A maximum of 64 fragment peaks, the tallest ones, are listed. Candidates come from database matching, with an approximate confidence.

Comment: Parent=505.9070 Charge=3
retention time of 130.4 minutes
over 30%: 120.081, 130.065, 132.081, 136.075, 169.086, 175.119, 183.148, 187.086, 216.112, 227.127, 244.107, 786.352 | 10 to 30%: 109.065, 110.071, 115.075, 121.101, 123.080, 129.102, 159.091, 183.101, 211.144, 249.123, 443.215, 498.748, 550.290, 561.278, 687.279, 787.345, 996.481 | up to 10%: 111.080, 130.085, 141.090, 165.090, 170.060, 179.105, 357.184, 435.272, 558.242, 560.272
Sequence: GWFEPIVEDMHR - almost certain
Modifications: none | Theoretical neutral mass: 1514.6976 Da | Precursor error: +1.0 ppm | Intensity explained: 37% | Cleavages seen: 7 of 11 | Observed mass: 1514.699 Da
Peak assignments: imm. F (120.081) | y6+ (786.352) | b2+ (244.107) | a2+ (216.112) | y1+ (175.119) | y5+ (687.279) | y8++ (498.748) | imm. W (159.091) | y8+ (996.481) | y3+ (443.215) | imm. H (110.071) | y4+ (558.242)

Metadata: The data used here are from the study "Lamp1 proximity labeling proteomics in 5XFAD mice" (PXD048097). Source species: Mus musculus. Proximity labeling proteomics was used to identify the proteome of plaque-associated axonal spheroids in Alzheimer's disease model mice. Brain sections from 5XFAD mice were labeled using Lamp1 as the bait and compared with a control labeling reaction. The proteins underwent trypsin digestion. For these measurements the instrument was Q Exactive and fragmentation was done by HCD.